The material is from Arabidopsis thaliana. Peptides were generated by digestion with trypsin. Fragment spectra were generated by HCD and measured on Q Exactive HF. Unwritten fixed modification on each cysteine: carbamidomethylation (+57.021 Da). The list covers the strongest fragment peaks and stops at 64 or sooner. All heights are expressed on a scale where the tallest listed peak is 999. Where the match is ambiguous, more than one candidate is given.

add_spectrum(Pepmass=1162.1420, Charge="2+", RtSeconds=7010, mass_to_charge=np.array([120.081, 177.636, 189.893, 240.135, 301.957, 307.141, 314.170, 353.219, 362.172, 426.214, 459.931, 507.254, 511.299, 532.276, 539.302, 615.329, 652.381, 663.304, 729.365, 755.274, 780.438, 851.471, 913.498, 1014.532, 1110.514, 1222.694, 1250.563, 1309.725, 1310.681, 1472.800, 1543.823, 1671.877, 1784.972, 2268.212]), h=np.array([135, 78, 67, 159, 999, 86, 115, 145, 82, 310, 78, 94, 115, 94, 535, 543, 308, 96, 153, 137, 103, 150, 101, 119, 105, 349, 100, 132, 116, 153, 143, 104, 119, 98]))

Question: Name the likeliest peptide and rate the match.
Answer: IPAAWIQAYSPVLAINPQWGK
How sure: 90%

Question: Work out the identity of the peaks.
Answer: {"y5": 615.329, "y6": 729.365, "y8": 913.498, "y11": 1222.694, "y12": 1309.725, "y13": 1472.800, "y14": 1543.823, "y15": 1671.877, "y16": 1784.972, "b4": 353.219, "b5": 539.302, "b6": 652.381, "b7": 780.438, "b8": 851.471, "b9": 1014.532, "a5": 511.299, "internal PAA": 240.135, "internal PAAW": 426.214}